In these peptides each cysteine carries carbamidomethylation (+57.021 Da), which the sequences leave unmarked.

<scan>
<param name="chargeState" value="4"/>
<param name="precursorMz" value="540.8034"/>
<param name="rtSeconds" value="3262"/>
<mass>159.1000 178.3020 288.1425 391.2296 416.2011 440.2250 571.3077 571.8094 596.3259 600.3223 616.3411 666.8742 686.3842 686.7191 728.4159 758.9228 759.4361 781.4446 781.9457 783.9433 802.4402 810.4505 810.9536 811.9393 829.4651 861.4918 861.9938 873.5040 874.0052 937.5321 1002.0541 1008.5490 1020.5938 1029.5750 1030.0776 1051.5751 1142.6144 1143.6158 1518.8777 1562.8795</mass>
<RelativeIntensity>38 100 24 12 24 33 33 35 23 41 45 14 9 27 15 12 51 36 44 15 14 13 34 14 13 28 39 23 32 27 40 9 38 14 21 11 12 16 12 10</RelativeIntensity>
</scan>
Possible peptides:
1. STPHRTPIITPNTKAIQER: very high, 99%
Mods: none
Error: +1.6 ppm
Bond coverage: 10 of 18
From protein: Anillin (ANLN, Q9NQW6)
Protein's organism: Homo sapiens
Stretches of unproven order: T2-H4, T6-I9, T10-N12, A15-I16
Ion assignments:
  616.3411 y5
  159.1000 z1
  288.1425 z2
  416.2011 z3
  600.3223 z5
  728.4159 z6
  829.4651 z7
  571.3077 z10++
  861.4918 z15++
  686.3842 z18+++
  440.2250 c4
  596.3259 c5
  1020.5938 c9
  666.8742 c12++
  781.4446 c14++
  873.5040 c16++
  937.5321 c17++
  1002.0541 c18++
  1142.6144 z10+H
  571.8094 z10++ M+1
  781.9457 c14++ M+1
  861.9938 z15++ M+1
  874.0052 c16++ M+1
  1143.6158 z10+H M+1

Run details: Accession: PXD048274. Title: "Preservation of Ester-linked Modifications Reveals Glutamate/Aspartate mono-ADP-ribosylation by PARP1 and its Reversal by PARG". The biological source of the sample is Homo sapiens. Experimental condition: strain: U2OS; material: cells; genotype: HPF1 knockout; treatment: hydrogen peroxide; dose: 2 mM; time: 10 min; extract: nuclear soluble fraction, mono-ADP-ribose peptide enrichment. The digestion used trypsin. The mass spectrometer used was Orbitrap Fusion Lumos, with ETD as the fragmentation method.